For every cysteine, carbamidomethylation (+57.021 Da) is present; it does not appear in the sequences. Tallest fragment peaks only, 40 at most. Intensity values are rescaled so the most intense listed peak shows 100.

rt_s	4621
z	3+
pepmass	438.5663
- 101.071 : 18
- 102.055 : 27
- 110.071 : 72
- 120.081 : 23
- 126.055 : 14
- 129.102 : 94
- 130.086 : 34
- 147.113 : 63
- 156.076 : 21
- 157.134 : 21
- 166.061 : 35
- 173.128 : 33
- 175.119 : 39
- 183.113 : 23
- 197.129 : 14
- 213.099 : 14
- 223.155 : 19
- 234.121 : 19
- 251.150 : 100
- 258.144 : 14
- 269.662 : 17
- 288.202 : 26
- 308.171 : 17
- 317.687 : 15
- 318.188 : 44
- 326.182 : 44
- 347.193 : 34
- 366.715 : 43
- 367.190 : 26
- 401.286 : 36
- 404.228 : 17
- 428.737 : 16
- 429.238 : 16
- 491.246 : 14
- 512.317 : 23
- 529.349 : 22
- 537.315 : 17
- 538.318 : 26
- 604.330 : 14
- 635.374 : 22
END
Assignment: HKTDSDTQLIR
Assignment confidence: probable, 90%
Error: +2.7 ppm
Share of listed intensity explained: 20%
Cleavages seen: 4 of 10
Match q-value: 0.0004
From protein: Chaperonin-containing TCP1, subunit 6A (zeta 1) (cct6a, Q7ZYX4)
Protein positions: 198-208
Species: Danio rerio
Peak identities: 101.071: immonium Q, 110.071: immonium H, 175.119: y1, 288.202: y2, 401.286: y3, 512.317: y4-NH3, 529.349: y4

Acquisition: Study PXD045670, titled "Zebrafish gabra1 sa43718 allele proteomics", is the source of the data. The material is from Danio rerio. Proteins were digested with trypsin. Analysis was carried out on Q Exactive.